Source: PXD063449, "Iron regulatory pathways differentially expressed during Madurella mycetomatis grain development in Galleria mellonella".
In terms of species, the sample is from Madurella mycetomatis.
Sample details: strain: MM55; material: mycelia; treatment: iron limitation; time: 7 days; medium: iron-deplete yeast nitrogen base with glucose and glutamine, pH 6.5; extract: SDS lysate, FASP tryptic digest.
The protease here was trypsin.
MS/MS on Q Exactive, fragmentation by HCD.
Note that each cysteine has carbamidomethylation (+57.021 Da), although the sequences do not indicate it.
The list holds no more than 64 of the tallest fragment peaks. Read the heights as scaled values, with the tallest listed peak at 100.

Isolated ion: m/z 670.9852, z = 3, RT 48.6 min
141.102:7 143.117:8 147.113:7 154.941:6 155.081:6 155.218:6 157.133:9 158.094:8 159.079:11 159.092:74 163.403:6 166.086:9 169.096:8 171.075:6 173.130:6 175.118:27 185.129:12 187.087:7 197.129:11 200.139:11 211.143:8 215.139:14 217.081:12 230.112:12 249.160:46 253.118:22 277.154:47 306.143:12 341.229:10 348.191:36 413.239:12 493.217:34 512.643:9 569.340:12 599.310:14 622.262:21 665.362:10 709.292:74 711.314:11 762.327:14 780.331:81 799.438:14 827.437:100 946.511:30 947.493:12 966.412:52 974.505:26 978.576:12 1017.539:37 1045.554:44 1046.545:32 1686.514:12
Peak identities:
y1 +R	175.118
y4 +GCT	493.217
y5 +E	622.262
y6 +S	709.292
y7 +A	780.331
y8 +W	966.412
b2 +AL	185.129
b3 +R	341.229
b5 +LD	569.340
b8 +SGN	827.437
b9 +F	974.505
b10 +A	1045.554
y1-NH3	158.094
y7-H2O	762.327
b7-H2O^2	348.191
a2	157.133
a8	799.438
a9	946.511
int(SE)	217.081
imm. W	159.092
Peptide: ALRLDSGNFAWASEGCTR (prob. 99%)
PTMs: only the fixed ones
Calculated mass: 2009.9378 Da
Share of listed intensity explained: 61%
Bond coverage: 11 of 17
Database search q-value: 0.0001
Protein match: 40S ribosomal protein S8 (MMYC01_200759, A0A175WGV3)
Observed mass: 2009.934 Da
Order taken from the database: A1-L2, L4-D5, S6-N8, G15-T17